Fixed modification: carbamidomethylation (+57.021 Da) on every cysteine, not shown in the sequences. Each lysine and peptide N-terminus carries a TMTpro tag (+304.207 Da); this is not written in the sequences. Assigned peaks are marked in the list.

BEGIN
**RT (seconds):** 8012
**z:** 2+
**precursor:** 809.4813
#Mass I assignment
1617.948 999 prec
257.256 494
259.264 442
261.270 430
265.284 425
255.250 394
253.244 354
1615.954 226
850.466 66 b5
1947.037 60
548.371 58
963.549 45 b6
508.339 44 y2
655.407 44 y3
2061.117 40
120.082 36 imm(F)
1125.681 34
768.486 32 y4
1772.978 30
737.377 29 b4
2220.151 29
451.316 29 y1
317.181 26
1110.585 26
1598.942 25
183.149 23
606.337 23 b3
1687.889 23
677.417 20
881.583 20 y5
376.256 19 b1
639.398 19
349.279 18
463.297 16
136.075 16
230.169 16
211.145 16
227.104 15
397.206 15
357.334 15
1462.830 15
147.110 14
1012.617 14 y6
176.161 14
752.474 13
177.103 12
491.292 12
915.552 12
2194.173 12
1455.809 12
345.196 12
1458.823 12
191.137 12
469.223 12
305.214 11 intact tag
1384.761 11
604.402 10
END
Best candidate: ATEMLLFGK
Match probability: 90%
Precursor error: +1.5 ppm | Cleavages seen: 7 of 8 | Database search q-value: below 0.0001 | Observed mass: 1616.948 Da

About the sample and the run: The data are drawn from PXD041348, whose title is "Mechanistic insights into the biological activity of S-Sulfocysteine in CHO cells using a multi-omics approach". The sample comes from Cricetulus griseus. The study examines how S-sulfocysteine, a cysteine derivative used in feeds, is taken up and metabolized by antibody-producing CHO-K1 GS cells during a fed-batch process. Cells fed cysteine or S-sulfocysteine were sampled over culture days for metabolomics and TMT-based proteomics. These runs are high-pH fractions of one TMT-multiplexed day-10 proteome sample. Recorded for this sample: run type: fraction series; strain: CHO-K1 GS; material: cells; extract: tryptic peptides, high pH reversed-phase fraction; fraction: fraction 4. Protease used: trypsin. The data come from timsTOF Pro.